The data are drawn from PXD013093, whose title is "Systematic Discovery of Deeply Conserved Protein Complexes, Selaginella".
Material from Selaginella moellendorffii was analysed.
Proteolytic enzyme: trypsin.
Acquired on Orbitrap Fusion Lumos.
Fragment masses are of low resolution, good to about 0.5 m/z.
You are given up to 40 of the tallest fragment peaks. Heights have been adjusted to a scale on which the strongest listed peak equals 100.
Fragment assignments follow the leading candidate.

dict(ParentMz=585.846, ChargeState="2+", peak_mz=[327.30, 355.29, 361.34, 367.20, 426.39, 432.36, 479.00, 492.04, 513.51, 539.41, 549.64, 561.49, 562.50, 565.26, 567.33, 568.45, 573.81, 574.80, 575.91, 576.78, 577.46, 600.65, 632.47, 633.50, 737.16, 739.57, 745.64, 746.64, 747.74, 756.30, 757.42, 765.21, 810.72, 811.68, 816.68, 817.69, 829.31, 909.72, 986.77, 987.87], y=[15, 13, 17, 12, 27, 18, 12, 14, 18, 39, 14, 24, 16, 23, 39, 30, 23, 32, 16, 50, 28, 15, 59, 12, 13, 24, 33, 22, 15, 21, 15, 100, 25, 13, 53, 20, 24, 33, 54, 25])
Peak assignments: 361.34 (y3 +VSR); 432.36 (y4 +A); 561.49 (y5 +E); 632.47 (y6 +A); 745.64 (y7 +L); 816.68 (y8 +A); 986.77 (y10 +GL); 355.29 (b4); 426.39 (b5 +A); 539.41 (b6 +L); 739.57 (b8 +AE); 810.72 (b9 +A); 909.72 (b10 +V); 576.78 (p-H2O^2); 633.50 (y6 isotope); 811.68 (b9 isotope); 817.69 (y8 isotope); 987.87 (y10 isotope)
Putative peptide: AIGLALAEAVSR [99%]
Chemical formula: C51H91N15O16
Explained intensity: 51%
Measured neutral mass: 1169.677 Da
Order not fixed by the main ion series: A1-I2, G3-L4, S11-R12